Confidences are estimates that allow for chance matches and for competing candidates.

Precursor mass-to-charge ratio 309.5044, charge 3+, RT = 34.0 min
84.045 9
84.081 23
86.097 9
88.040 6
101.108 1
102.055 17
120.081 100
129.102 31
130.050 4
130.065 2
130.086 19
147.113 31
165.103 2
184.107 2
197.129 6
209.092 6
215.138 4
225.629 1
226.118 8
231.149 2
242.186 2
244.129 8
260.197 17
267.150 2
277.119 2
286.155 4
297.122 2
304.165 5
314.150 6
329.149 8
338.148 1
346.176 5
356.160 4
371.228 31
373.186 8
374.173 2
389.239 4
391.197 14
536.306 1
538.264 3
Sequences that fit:
1. DKFFELK, 99%
Modifications: none; Formula: C45H67N9O12; Calculated monoisotopic mass: 925.4909 Da; Precursor mass error: +0.5 ppm; Share of listed intensity explained: 84%; Backbone bonds with an ion: 5 of 6; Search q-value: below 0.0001; Species: Sordaria macrospora; Observed mass: 925.491 Da; Residues whose order the peaks leave open: D1-K2
Marked peaks:
  120.081 imm(F)
  129.102 y1-H2O
  371.228 y3-H2O
  147.113 y1
  84.081 imm(K-NH3)
  130.086 y1-NH3
  260.197 y2
  102.055 imm(E)
  391.197 b3
  84.045 imm(E-H2O)
  86.097 imm(L/I)
  373.186 b3-H2O
  226.118 b2-H2O
  244.129 b2
  88.040 a1
  389.239 y3
  538.264 b4
  242.186 y2-H2O
  277.119 int. FE
  374.173 b3-NH3
  101.108 imm(K)
  536.306 y4

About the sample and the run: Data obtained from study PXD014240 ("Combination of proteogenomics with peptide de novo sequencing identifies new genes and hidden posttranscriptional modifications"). The sample was taken from Sordaria macrospora. Sample details: strain: R19027 (wild type); genotype: wild type; genome: PRJNA391581; material: mycelium; time: 7 days; medium: BMM liquid medium; method: trypsin digestion, pH 8. The peptides result from digestion with trypsin.